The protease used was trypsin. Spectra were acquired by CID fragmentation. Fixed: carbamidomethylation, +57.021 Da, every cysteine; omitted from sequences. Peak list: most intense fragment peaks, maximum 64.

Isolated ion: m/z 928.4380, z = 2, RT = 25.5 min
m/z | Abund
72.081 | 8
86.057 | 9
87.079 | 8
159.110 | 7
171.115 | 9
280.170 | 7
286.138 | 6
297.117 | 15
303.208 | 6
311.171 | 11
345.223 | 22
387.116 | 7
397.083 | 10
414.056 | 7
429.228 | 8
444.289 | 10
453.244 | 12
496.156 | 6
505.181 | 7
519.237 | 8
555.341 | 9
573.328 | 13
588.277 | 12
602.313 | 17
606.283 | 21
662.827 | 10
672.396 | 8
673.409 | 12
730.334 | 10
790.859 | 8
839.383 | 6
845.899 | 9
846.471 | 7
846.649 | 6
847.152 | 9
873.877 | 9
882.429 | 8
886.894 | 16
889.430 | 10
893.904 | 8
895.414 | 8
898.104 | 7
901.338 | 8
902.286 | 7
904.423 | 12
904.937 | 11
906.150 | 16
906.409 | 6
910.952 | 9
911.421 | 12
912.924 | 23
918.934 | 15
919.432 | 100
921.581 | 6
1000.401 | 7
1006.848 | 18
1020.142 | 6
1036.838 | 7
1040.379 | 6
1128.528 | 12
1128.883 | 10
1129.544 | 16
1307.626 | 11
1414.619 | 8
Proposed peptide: LM(+15.99)ANSAGSVADLVEVGIR plus a calcium ion in place of two protons (+37.947 Da), site not determined - 35%
Fragment matches: 345.223 is y3, 444.289 is y4, 573.328 is y5, 672.396 is y6, 919.432 is parent-18^2, 286.138 is internal EVG, 72.081 is imm. V